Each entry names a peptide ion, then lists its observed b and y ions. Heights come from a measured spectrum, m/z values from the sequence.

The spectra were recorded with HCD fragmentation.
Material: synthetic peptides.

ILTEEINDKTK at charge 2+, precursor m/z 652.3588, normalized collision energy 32
147.11 9 y1
227.18 46 b2
248.16 10 y2
328.22 8 b3
376.26 15 y3
424.23 1 y7^2
457.27 1 b4
488.75 4 y8^2
491.28 7 y4
539.27 38 y9^2
586.31 4 b5
595.82 22 y10^2
605.33 24 y5
718.41 22 y6
847.45 35 y7
976.49 31 y8
1077.54 100 y9
1157.60 2 b10
1190.63 13 y10

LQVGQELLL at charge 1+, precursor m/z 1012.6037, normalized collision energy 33
132.10 1 y1
242.15 100 b2
245.19 5 y2
341.22 25 b3
358.27 1 y3
398.24 17 b4
526.30 12 b5
655.34 35 b6
768.43 22 b7
771.46 2 y7
881.51 5 b8

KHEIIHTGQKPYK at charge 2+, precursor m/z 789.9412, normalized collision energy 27
266.16 18 b2
407.23 39 y3
621.37 19 b5
716.89 24 b12^2
725.89 100 y12^2
758.43 12 b6
821.45 9 y7
958.51 25 y8
1044.56 16 b9
1071.59 24 y9
1172.65 29 b10
1313.72 29 y11

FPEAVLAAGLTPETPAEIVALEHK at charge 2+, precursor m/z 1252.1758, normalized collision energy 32
245.13 11 b2
284.17 12 y2
374.17 9 b3
413.21 6 y3
445.21 24 b4
544.28 32 b5
597.34 20 y5
657.36 27 b6
696.40 12 y6
728.40 24 b7
799.43 21 b8
809.49 5 y7
856.46 17 b9
938.53 5 y8
969.54 12 b10
1070.59 8 b11
1106.62 23 y10
1207.67 12 y11
1336.71 4 y12
1397.73 4 b14
1433.76 100 y13
1534.81 42 y14
1647.90 16 y15
1704.92 47 y16
1775.95 32 y17
1846.99 16 y18
1960.07 11 y19

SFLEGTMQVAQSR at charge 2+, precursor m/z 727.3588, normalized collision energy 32
175.12 6 y1
235.11 73 b2
262.15 12 y2
348.19 20 b3
390.21 12 y3
410.21 1 y7^2
461.25 37 y4
477.23 3 b4
489.25 1 y9^2
534.26 1 b5
553.77 1 y10^2
560.32 24 y5
610.31 1 y11^2
635.30 1 b6
688.37 34 y6
766.34 1 b7
819.41 37 y7
920.46 22 y8
977.48 100 y9
1106.53 64 y10
1219.61 21 y11

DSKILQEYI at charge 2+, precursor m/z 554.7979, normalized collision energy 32
132.10 100 y1
203.07 11 b2
295.17 67 y2
331.16 13 b3
343.20 12 b6^2
407.72 6 b7^2
444.25 53 b4
557.33 34 b5
685.39 35 b6
814.43 75 b7
977.49 16 b8

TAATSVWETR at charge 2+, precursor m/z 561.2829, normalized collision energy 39
173.09 100 b2
175.12 25 y1
244.13 17 b3
276.17 52 y2
345.18 3 b4
405.21 12 y3
591.29 53 y4
690.36 24 y5
777.39 47 y6
878.44 38 y7
949.47 51 y8
1020.51 5 y9

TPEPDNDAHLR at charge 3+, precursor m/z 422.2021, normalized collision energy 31
175.12 28 y1
199.11 75 b2
213.13 22 y3^2
248.65 18 y4^2
288.20 32 y2
306.17 6 y5^2
328.15 7 b3
363.19 21 y6^2
420.70 7 y7^2
425.26 43 y3
469.23 100 y8^2
496.30 34 y4
540.23 3 b5
582.28 2 y10^2
611.33 15 y5
654.27 2 b6
725.37 28 y6
769.30 3 b7
840.40 34 y7
937.45 20 y8
1066.49 2 y9

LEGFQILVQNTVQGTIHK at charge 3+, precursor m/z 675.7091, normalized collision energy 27
147.11 6 y1
243.13 66 b2
284.17 15 y2
300.16 21 b3
342.20 2 y6^2
397.26 3 y3
442.25 3 y8^2
447.22 6 b4
498.30 2 y4
499.27 2 y9^2
555.32 26 y5
563.30 12 y10^2
575.28 15 b5
612.84 19 y11^2
669.38 34 y12^2
683.38 33 y6
688.37 24 b6
725.92 30 y13^2
782.45 28 y7
789.95 27 y14^2
801.45 12 b7
863.49 12 y15^2
883.50 35 y8
892.00 100 y16^2
900.52 9 b8
956.52 22 y17^2
997.54 30 y9
1028.58 3 b9
1125.60 27 y10
1224.67 22 y11
1337.75 10 y12